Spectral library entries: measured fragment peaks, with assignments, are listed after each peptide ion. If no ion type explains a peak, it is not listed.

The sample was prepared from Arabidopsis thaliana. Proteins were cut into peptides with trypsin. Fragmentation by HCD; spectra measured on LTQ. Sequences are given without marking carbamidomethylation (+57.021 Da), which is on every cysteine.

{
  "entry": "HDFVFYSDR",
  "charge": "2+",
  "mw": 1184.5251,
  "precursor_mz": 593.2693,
  "mz_array": [110.071, 120.081, 136.075, 158.092, 175.119, 235.081, 253.092, 382.149, 400.161, 471.234, 499.230, 584.268, 687.308, 786.375, 933.444, 1048.473],
  "intensity_array": [100, 18, 44, 6, 36, 4, 50, 12, 11, 5, 6, 4, 15, 11, 27, 25],
  "assignment": ["imm H", "imm F", "imm Y", "y1-17", "y1", "b2-18", "b2", "b3-18", "b3", "a4", "b4", "parent-18(2+)", "y5", "y6", "y7", "y8"]
}
Estimated probability: 99%